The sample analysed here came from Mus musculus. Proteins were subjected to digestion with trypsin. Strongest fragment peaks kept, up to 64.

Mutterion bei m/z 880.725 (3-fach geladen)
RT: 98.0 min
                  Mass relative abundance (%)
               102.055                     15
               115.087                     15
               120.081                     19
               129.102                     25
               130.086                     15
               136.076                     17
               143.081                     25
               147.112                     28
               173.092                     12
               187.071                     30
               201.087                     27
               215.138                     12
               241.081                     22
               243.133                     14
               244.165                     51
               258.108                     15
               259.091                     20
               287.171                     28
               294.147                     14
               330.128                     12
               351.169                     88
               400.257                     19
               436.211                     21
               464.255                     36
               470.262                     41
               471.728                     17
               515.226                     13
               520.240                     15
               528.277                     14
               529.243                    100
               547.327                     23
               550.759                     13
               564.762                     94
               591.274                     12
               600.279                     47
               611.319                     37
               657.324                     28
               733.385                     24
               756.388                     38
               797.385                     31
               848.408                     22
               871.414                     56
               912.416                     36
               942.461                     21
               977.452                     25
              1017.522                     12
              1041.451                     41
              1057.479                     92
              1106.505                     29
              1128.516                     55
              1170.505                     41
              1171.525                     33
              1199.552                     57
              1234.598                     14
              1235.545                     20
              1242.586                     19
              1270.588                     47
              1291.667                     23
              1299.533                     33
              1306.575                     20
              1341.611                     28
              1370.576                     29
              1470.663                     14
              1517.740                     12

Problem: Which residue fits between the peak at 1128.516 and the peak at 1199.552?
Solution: The interval measures 71.036 and matches alanine (A), residue mass 71.037.

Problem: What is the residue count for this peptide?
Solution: The peptide is 24 residues long.

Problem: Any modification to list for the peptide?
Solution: Yes, this peptide carries oxidation on M23.

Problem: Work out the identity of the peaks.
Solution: E immonium at 102.055, int(AA-CO) at 115.087, F immonium at 120.081, y(1)-H2O at 129.102, y(1)-NH3 at 130.086, int(AA) at 143.081, y(1) at 147.112, int(AE-CO) at 173.092, int(DA) at 187.071, int(AE) at 201.087, int(EE-H2O) at 241.081, int(ADA) at 258.108, int(EE) at 259.091, y(3)-CH4SO at 287.171, y(2) at 294.147, int(AEE) at 330.128, y(3) at 351.169, y(4)-CH4SO at 400.257, b(7)(2+) at 436.211, y(4) at 464.255, b(8)(2+) at 471.728, b(9)-H2O(2+) at 520.240, b(4) at 528.277, b(9)(2+) at 529.243, y(5)-CH4SO at 547.327, b(10)(2+) at 564.762, b(11)-H2O(2+) at 591.274, b(11)(2+) at 600.279, y(5) at 611.319, b(5) at 657.324, y(7)-CH4SO at 733.385, b(6) at 756.388, y(7) at 797.385, y(8)-CH4SO at 848.408, b(7) at 871.414, y(8) at 912.416, y(9)-CH4SO at 977.452, y(9) at 1041.451, b(9) at 1057.479, y(10)-CH4SO at 1106.505, b(10) at 1128.516, y(10) at 1170.505, b(11) at 1199.552, y(11)-CH4SO at 1235.545, b(12) at 1270.588, y(11) at 1299.533, y(12)-CH4SO at 1306.575, y(12) at 1370.576, b(14) at 1470.663

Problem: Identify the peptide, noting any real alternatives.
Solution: LREEEVDADAAAAEEEDGEFLGM[Oxidation]K
Probability: 99%

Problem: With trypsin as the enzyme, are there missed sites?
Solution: The missed-cleavage count is 1, with no cut after R2.

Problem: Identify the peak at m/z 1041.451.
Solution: It is y(9) at m/z 1041.451: the last 9 residues (EDGEFLGMK), charge 1+.

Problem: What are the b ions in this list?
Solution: b4, b5, b6, b7, b8, b9, b10, b11, b12 and b14.

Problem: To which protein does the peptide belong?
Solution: Protein YIPF3 (Yipf3, Q3UDR8), residues 57 to 80.